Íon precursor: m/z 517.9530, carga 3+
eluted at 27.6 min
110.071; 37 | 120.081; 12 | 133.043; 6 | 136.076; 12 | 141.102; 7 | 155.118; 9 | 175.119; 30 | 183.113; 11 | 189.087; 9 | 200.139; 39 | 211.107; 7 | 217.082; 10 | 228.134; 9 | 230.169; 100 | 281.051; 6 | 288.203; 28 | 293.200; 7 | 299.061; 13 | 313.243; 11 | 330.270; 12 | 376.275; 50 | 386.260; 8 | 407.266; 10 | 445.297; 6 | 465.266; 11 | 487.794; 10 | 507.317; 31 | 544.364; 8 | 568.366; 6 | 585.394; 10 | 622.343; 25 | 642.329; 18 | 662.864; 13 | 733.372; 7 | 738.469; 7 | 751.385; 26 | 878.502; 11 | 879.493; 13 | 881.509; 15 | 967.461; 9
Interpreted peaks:
376.275 y_1
507.317 y_2
622.343 y_3
751.385 y_4
967.461 y_6
662.864 y_7²⁺
228.134 b_2
585.394 b_3
293.200 b_3²⁺
733.372 y_4-H2O
211.107 b_2-NH3
568.366 b_3-NH3
200.139 a_2
230.169 intact tag
Peptide matches:
1) NLK[TMT6plex]SEEDMK[TMT6plex] [99%]
Calculated mass: 1550.8380 Da
Precursor mass error: -0.5 ppm
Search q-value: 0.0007
Protein: Myoglobin (Mb, P04247)
Organism: Mus musculus
Observed mass: 1550.837 Da
Residues the ladder does not order: N1-L2, S4-E5

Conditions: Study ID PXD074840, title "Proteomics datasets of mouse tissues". The sample analysed here came from Mus musculus. Experimental condition: strain: C57BL/6N; sex: male and female mixed in TMT set. Proteins were proteolysed with trypsin. Instrument: Orbitrap Exploris 240, HCD.